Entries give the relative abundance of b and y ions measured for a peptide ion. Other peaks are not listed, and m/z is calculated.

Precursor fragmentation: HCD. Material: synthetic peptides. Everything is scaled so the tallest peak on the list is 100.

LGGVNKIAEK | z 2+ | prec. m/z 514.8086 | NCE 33
147.113,51 y1;171.113,18 b2;228.134,13 b3;276.155,8 y2;347.193,22 y3;429.756,34 y8++;458.267,100 y9++;569.341,8 b6;682.425,10 b7;702.414,31 y6;
753.462,10 b8;858.504,18 y8;882.504,15 b9;915.526,39 y9

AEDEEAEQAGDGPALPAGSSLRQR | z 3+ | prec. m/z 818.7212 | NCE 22
201.087,20 b2;316.114,11 b3;402.228,4 y7++;437.746,3 y8++;445.157,16 b4;486.273,85 y9++;542.815,8 y10++;574.199,20 b5;626.860,8 y12++;645.236,17 b6;
655.370,45 y13++;712.884,13 y14++;741.395,100 y15++;774.279,18 b7;776.913,81 y16++;840.942,64 y17++;902.337,14 b8;905.464,55 y18++;940.982,60 y19++;973.375,20 b9;
1005.504,27 y20++;1070.025,8 y21++;1127.538,28 y22++;1145.423,5 b11;1483.618,8 b15

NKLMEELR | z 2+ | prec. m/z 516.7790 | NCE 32
175.119,7 y1;243.145,19 b2;288.203,20 y2;356.229,18 b3;395.710,1 y6++;417.246,8 y3;459.758,14 y7++;487.270,3 b4;546.288,16 y4;616.312,1 b5;
677.329,83 y5;745.355,1 b6;790.413,100 y6;858.439,1 b7;918.508,1 y7

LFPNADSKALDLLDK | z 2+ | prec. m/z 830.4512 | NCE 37
147.113,44 y1;261.160,19 b2;262.140,100 y2;375.224,35 y3;488.308,52 y4;501.795,10 y9++;559.309,9 y10++;594.827,9 y11++;603.335,33 y5;643.343,3 b12++;
651.849,28 y12++;700.375,98 y13++;716.419,31 y6;773.909,6 y14++;787.456,53 y7;915.551,20 y8;944.484,2 b9;1002.583,44 y9;1117.610,31 y10;1172.595,3 b11;
1188.647,31 y11;1285.679,7 b12;1302.690,19 y12;1399.743,23 y13

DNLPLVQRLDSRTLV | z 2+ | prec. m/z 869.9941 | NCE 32
118.086,1 y1;230.077,30 b2;231.170,2 y2;343.161,7 b3;440.214,3 b4;488.319,2 y4;525.309,1 b9++;544.315,1 y9++;553.298,3 b5;575.351,89 y5;
593.849,1 y10++;652.366,2 b6;698.917,11 y12++;704.389,10 b12++;754.913,4 b13++;755.459,4 y13++;803.462,6 y7;811.455,6 b14++;812.481,100 y14++;936.526,3 b8;
1049.610,9 b9;1087.622,1 y9;1164.637,54 b10;1251.669,1 b11;1396.827,1 y12

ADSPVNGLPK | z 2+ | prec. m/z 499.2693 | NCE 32
147.113,25 y1;187.071,53 b2;244.166,96 y2;274.103,12 b3;357.250,3 y3;362.721,100 y7++;406.237,33 y8++;414.271,14 y4;470.225,2 b5;528.314,42 y5;
627.382,44 y6;724.435,64 y7;754.373,2 b8;811.467,29 y8;851.426,3 b9;926.494,8 y9

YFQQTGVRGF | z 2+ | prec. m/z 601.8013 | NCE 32
166.086,8 y1;311.139,23 b2;318.677,2 y6++;379.209,22 y3;439.198,11 b3;446.735,2 y8++;478.277,9 y4;520.270,2 y9++;535.299,52 y5;567.256,2 b4;
636.346,78 y6;764.405,92 y7;892.464,100 y8;1037.516,1 b9;1039.532,19 y9

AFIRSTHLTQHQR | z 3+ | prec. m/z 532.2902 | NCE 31
175.119,28 y1;219.113,7 b2;303.178,11 y2;332.197,3 b3;335.175,8 y5++;391.717,25 y6++;407.222,65 b7++;440.236,30 y3;460.246,9 y7++;463.764,15 b8++;
514.288,21 b9++;554.286,4 y9++;568.295,34 y4;578.317,8 b10++;632.337,5 y10++;646.847,5 b11++;669.343,100 y5;676.378,19 b6;688.879,19 y11++;762.413,7 y12++;
782.427,31 y6;813.437,51 b7;919.486,4 y7;926.521,7 b8;1155.627,4 b10

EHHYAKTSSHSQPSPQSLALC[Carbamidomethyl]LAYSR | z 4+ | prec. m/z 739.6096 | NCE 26
175.119,16 y1;262.151,17 y2;267.109,9 b2;385.187,9 y6++;425.214,42 y3;441.729,9 y7++;496.251,49 y4;526.575,5 b14+++;589.771,5 b10++;601.612,10 b16+++;
609.336,55 y5;630.622,24 b17+++;633.286,5 b11++;668.317,10 b18+++;691.996,19 b19+++;729.691,6 b20+++;733.377,12 y13++;766.363,7 b6;769.366,100 y6;789.358,41 b14++;
844.408,6 b23+++;845.933,7 y15++;882.450,67 y7;889.449,6 y16++;901.914,13 b16++;945.430,28 b17++;953.487,49 y8;957.978,5 y17++;1001.972,16 b18++;1037.490,45 b19++;
1066.571,6 y9;1094.032,12 b20++;1153.603,5 y10;1393.624,5 b12

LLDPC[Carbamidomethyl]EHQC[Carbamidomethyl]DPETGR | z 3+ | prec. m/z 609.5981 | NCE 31
175.119,1 y1;227.175,16 b2;232.140,1 y2;280.145,1 y5++;333.188,6 y3;342.202,8 b3;550.233,6 y9++;559.283,49 y5;614.754,3 y10++;674.310,4 y6;
694.770,10 y11++;743.296,100 y12++;800.809,43 y13++;834.341,8 y7;857.351,12 y14++;962.400,8 y8;1099.458,5 y9;1228.501,3 y10

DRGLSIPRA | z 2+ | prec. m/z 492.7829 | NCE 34
246.156,1 y2;272.135,6 b2;272.166,1 y5++;343.209,9 y3;435.269,100 y8++;442.241,1 b4;448.259,14 b8++;456.293,4 y4;529.273,7 b5;543.325,16 y5;
642.357,24 b6;656.409,5 y6;713.430,27 y7;739.410,1 b7

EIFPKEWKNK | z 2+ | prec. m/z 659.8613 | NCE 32
147.113,15 y1;243.134,87 b2;261.156,42 y2;389.251,12 y3;390.202,6 b3;416.737,10 y6++;465.264,71 y7++;487.255,1 b4;529.787,9 b8++;538.798,63 y8++;
575.330,21 y4;586.809,4 b9++;595.340,4 y9++;615.350,1 b5;704.373,22 y5;744.393,5 b6;832.468,17 y6;929.520,100 y7;1058.567,5 b8;1076.589,27 y8;
1172.610,3 b9

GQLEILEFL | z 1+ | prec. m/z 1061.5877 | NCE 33
132.102,10 y1;186.087,100 b2;279.170,26 y2;299.171,93 b3;428.214,73 b4;541.298,39 b5;654.382,13 b6;930.493,15 b8